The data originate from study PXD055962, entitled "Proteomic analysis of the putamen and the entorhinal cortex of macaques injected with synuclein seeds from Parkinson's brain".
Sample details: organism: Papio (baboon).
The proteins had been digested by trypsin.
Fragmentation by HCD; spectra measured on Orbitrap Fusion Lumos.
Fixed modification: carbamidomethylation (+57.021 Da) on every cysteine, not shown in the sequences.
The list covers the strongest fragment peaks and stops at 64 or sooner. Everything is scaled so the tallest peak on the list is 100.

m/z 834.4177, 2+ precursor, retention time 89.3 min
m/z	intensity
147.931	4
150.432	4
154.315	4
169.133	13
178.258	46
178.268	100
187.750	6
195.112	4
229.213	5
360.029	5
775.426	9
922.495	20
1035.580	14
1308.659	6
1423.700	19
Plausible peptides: {"LMDGSEIFSLLESAR": 0.90}
Modifications: none
Molecular formula: C72H118N18O25S
Mass error: -1.7 ppm
Bonds covered: 4 of 14
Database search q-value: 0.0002
Stretches of unproven order: L1-M2, D3-E6, S9-R15
Ion assignments: 775.426 y7; 922.495 y8; 1035.580 y9; 1423.700 y13